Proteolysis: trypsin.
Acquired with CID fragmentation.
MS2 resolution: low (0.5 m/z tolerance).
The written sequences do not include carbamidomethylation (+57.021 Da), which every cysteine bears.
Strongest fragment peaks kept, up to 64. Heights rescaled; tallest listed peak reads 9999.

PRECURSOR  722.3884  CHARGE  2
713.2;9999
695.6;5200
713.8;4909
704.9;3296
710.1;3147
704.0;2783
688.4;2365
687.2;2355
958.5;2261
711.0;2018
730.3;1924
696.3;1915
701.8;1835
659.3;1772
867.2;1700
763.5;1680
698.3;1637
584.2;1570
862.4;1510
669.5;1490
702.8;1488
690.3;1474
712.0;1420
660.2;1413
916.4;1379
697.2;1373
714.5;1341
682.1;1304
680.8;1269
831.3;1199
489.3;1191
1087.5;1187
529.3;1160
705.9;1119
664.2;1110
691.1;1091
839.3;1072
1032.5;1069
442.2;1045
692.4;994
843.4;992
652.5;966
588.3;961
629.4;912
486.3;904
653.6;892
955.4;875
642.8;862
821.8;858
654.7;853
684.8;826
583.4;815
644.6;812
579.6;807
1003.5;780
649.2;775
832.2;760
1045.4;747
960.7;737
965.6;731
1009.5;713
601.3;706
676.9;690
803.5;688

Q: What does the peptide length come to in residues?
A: It contains 14 residues.

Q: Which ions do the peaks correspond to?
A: 489.3 = y5 | 588.3 = y6 +V | 659.3 = y7 +A | 730.3 = y8 +A | 843.4 = y9 +I | 958.5 = y10 +D | 1087.5 = y11 +E | 486.3 = b4 | 955.4 = b9 | 584.2 = b5-17 | 696.3 = b6-18 | 839.3 = b8-17 | 1009.5 = b10-17 | 713.2 = p-18(2+)

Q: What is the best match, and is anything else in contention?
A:
#1 QDLEDIAAVALASK, probability 99%